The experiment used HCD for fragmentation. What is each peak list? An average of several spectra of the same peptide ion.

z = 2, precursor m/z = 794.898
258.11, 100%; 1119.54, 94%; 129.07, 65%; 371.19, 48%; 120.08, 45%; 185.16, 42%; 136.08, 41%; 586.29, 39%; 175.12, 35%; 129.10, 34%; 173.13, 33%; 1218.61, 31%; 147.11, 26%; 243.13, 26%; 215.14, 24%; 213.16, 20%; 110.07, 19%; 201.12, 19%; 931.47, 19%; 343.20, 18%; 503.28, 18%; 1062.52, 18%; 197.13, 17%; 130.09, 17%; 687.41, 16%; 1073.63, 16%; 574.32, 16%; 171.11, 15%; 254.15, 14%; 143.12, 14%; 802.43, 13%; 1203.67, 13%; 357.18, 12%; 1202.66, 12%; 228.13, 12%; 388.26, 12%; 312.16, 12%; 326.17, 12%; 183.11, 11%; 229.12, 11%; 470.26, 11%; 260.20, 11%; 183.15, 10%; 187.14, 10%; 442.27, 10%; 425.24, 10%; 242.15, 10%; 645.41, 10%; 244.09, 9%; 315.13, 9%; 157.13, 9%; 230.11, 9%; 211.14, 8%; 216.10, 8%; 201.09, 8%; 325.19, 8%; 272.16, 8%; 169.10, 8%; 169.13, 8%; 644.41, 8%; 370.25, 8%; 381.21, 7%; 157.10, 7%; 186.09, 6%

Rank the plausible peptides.
GAELVGMEDLADQIK
Chance of being right: 99%

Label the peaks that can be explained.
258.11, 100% b3; 1119.54, 94% y10; 129.07, 65% b2; 371.19, 48% b4; 120.08, 45% ?; 185.16, 42% int LV-CO; 136.08, 41% ?; 586.29, 39% ?; 175.12, 35% ?; 129.10, 34% y1-H2O; 173.13, 33% ?; 1218.61, 31% y11; 147.11, 26% y1; 243.13, 26% int EL; 215.14, 24% int EL-CO; 213.16, 20% int LV; 110.07, 19% ?; 201.12, 19% int DL-CO; 931.47, 19% y8; 343.20, 18% a4; 503.28, 18% y4; 1062.52, 18% y9; 197.13, 17% ?; 130.09, 17% y1-NH3; 687.41, 16% y6; 1073.63, 16% ?; 574.32, 16% y5; 171.11, 15% ?; 254.15, 14% ?; 143.12, 14% ?; 802.43, 13% y7; 1203.67, 13% ?; 357.18, 12% int DQI; 1202.66, 12% ?; 228.13, 12% ?; 388.26, 12% y3; 312.16, 12% ?; 326.17, 12% ?; 183.11, 11% ?; 229.12, 11% int DL; 470.26, 11% b5; 260.20, 11% y2; 183.15, 10% ?; 187.14, 10% ?; 442.27, 10% a5; 425.24, 10% ?; 242.15, 10% int QI; 645.41, 10% ?; 244.09, 9% int DQ; 315.13, 9% int ADQ; 157.13, 9% ?; 230.11, 9% a3; 211.14, 8% ?; 216.10, 8% int DQ-CO; 201.09, 8% int AE; 325.19, 8% ?; 272.16, 8% ?; 169.10, 8% ?; 169.13, 8% ?; 644.41, 8% ?; 370.25, 8% y3-H2O; 381.21, 7% ?; 157.10, 7% int VG; 186.09, 6% ?

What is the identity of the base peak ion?
The identity of the m/z 258.11 peak is b3: the first 3 residues (GAE), charge 1+.

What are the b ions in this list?
b2, b3, b4 and b5.

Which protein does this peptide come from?
Large ribosomal subunit protein uL1 (rplA, P0A7L0), residues 91 to 105.

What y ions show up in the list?
y1, y2, y3, y4, y5, y6, y7, y8, y9, y10 and y11.